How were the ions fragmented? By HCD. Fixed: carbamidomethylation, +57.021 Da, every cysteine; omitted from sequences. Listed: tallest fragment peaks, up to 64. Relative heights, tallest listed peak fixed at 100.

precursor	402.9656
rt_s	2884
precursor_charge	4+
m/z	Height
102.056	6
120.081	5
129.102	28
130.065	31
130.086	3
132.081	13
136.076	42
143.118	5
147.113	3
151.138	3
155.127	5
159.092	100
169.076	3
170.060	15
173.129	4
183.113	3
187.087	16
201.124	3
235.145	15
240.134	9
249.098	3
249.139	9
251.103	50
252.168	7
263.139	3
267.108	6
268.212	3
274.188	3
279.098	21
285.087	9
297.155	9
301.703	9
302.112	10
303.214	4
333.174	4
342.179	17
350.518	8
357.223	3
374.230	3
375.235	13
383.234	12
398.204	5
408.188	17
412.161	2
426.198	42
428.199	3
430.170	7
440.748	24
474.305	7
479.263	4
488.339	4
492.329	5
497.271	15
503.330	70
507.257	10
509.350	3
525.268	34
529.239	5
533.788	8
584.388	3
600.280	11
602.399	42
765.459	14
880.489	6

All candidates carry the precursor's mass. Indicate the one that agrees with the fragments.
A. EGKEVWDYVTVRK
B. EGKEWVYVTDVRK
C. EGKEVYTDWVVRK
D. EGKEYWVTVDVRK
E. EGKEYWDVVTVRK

EGKEVWDYVTVRK, labeled A. Matches (b and y ions) = 11 for A, 4 for B, 3 for C, 2 for D and 6 for E.

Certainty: almost certain
Peak annotations:
159.092,immonium W
503.330,y4
251.103,internal DY-CO
426.198,b4-H2O
602.399,y5
136.076,immonium Y
525.268,b5-H2O
129.102,y1-H2O
440.748,y7²⁺
279.098,internal DY
765.459,y6
383.234,y6²⁺
302.112,internal WD
297.155,b3-H2O
301.703,y5²⁺
533.788,y8²⁺
252.168,y4²⁺
880.489,y7
102.056,a1
303.214,y2
173.129,internal VT-CO
357.223,internal TVR
374.230,y6-H2O²⁺
201.124,internal VT
130.086,y1-NH3
147.113,y1
584.388,y5-H2O
263.139,b5-H2O²⁺
183.113,internal VT-H2O